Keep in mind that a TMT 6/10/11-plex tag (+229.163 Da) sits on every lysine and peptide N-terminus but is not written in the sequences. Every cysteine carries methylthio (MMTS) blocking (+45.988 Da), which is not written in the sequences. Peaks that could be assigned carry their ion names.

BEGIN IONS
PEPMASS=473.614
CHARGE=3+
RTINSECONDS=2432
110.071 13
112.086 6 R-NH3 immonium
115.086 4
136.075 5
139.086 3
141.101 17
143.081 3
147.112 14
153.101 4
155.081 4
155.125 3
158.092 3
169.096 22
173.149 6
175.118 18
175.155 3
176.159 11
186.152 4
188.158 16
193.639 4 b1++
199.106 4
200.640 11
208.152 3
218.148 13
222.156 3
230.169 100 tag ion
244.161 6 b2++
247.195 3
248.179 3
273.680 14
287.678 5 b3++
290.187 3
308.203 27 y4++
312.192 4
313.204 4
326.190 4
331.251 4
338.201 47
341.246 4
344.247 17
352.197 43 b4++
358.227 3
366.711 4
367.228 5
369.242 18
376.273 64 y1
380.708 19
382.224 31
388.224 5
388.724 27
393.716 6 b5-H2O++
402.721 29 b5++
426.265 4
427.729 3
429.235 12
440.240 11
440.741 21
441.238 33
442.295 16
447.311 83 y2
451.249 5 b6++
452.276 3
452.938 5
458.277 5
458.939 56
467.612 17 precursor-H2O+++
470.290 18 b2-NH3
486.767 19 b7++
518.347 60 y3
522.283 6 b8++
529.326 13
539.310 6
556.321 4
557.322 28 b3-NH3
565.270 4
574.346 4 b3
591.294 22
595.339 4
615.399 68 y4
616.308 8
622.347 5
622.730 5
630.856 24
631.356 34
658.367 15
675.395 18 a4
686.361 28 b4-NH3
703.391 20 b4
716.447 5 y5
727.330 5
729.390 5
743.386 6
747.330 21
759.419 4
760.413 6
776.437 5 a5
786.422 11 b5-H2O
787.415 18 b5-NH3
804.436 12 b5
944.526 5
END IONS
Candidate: RTSETPAAK (0.99)
Mods: only the fixed ones | Chemical formula: C55[13C]8H109N15[15N]2O19 | Calculated monoisotopic mass: 1417.8295 Da | Intensity explained: 48% | Measured neutral mass: 1417.820 Da | Residues whose order the peaks leave open: none

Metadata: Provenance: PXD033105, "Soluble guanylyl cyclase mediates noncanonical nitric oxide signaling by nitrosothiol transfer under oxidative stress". The study's record names Mus musculus and Rattus norvegicus. Protease: trypsin. Instrument | Q Exactive HF.